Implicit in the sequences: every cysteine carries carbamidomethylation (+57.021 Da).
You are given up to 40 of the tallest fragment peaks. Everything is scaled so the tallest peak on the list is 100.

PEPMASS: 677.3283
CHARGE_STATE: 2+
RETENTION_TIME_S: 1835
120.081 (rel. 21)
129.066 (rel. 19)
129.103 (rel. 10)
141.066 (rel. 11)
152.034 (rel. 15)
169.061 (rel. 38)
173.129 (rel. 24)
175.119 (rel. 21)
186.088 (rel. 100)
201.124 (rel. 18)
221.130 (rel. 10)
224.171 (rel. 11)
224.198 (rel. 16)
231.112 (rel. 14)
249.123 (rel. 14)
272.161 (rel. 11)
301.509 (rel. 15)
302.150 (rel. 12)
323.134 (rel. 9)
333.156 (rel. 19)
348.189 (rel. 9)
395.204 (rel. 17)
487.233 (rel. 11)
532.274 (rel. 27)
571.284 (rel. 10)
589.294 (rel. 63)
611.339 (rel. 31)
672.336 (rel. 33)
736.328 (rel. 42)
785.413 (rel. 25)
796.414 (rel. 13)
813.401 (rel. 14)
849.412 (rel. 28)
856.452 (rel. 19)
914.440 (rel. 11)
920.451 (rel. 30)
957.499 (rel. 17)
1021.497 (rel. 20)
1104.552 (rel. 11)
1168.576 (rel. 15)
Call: GQFTAIM(+15.99)GPSGSGK
P(correct): 99%
Runners-up: none
Mods: oxidation on M7 | Precursor error: +1.9 ppm | Share of listed intensity explained: 67% | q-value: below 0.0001 | Species: Streptomyces peucetius | Measured neutral mass: 1352.642 Da | Order taken from the database: G1-Q2, P9-S10, G11-K14
Annotation: 186.088 = b2, 589.294 = y7, 736.328 = y8, 169.061 = b2-NH3, 672.336 = y8-CH4SO, 920.451 = y10, 849.412 = y9, 532.274 = y6, 785.413 = y9-CH4SO, 120.081 = F immonium, 1021.497 = y11, 856.452 = y10-CH4SO, 333.156 = b3, 957.499 = y11-CH4SO, 1168.576 = y12, 249.123 = FT internal, 231.112 = FT-H2O internal, 487.233 = b5-H2O, 571.284 = y7-H2O, 221.130 = FT-CO internal, 129.103 = y1-H2O, 348.189 = y4

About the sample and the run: This one is from Streptomyces peucetius subsp. caesius. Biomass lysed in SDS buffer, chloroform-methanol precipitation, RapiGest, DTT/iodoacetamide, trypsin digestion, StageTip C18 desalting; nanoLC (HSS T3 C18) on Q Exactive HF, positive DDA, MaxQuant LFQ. Protease for the digest: trypsin. The measurements used Q Exactive HF as the mass spectrometer and HCD for fragmentation.